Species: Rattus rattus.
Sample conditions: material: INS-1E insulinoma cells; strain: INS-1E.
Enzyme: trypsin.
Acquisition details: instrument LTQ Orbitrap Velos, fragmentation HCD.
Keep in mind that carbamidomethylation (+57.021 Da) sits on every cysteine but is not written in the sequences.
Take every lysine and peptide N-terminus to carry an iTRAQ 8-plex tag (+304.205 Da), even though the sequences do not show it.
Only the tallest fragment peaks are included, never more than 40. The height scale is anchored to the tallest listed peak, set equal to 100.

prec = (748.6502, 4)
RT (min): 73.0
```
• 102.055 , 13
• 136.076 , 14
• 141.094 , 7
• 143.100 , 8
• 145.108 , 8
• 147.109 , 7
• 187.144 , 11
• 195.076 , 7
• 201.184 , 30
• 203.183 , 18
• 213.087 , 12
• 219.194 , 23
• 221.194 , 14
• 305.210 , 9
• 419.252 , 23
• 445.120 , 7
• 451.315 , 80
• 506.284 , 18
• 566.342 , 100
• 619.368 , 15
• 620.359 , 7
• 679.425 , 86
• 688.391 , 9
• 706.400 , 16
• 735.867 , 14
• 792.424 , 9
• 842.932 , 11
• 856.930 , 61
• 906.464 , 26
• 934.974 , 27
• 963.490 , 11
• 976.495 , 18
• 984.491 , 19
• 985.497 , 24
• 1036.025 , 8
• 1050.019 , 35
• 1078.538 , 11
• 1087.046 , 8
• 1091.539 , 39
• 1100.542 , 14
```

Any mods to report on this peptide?
No reportable modification.

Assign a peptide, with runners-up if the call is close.
NSLSYDCIGRLEVGTETIIDK, probability 99%

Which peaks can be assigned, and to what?
451.315 is y1; 566.342 is y2; 679.425 is y3; 419.252 is b1; 506.284 is b2; 619.368 is b3; 706.400 is b4; 984.491 is b6; 735.867 is b10^2+; 856.930 is b12^2+; 906.464 is b13^2+; 934.974 is b14^2+; 985.497 is b15^2+; 1050.019 is b16^2+; 1100.542 is b17^2+; 688.391 is b4-H2O; 976.495 is b15-H2O^2+; 1091.539 is b17-H2O^2+; 102.055 is immonium E; 136.076 is immonium Y; 305.210 is cleaved tag